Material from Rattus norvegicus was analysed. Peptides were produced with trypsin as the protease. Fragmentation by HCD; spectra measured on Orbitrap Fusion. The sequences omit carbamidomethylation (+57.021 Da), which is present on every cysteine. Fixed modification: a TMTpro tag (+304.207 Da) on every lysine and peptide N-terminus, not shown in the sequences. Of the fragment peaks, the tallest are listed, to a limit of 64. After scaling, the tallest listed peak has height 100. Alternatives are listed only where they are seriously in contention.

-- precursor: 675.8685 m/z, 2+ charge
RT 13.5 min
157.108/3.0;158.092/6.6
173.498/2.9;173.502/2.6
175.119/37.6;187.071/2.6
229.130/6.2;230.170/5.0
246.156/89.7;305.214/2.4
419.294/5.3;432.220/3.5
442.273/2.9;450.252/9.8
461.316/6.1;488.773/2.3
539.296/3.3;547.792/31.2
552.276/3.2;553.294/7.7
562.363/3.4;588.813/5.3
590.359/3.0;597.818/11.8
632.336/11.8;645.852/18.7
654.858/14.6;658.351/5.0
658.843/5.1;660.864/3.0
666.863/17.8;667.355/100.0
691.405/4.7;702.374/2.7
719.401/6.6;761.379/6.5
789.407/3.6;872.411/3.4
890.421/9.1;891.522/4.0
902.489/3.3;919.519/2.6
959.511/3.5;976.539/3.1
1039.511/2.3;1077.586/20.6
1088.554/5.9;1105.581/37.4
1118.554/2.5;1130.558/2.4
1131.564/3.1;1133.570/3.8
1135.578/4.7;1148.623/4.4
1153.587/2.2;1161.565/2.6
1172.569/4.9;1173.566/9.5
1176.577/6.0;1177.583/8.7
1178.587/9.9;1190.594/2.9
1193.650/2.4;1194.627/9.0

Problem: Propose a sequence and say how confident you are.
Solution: REESLGEAR - firm

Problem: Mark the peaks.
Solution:
  667.355 prec-17(2+)
  246.156 y2
  175.119 y1
  1105.581 b7
  1077.586 a7
  666.863 prec-18(2+)
  632.336 y6
  890.421 y8
  553.294 b7(2+)
  719.401 b3
  158.092 y1-17
  761.379 y7
  229.130 y2-17
  461.316 b1
  1088.554 b7-17
  588.813 b8(2+)
  691.405 a3
  891.522 a5
  789.407 b4-17
  432.220 y4
  959.511 b6-17
  872.411 y8-18
  562.363 a2
  902.489 b5-17
  976.539 b6
  157.108 y1-18
  590.359 b2
  702.374 b3-17
  919.519 b5
  187.071 internal-GE
  305.214 tag ion
  488.773 b6(2+)

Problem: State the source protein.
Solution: Spectrin beta chain, non-erythrocytic 2 (Sptbn2, Q9QWN8), residues 1057 to 1065.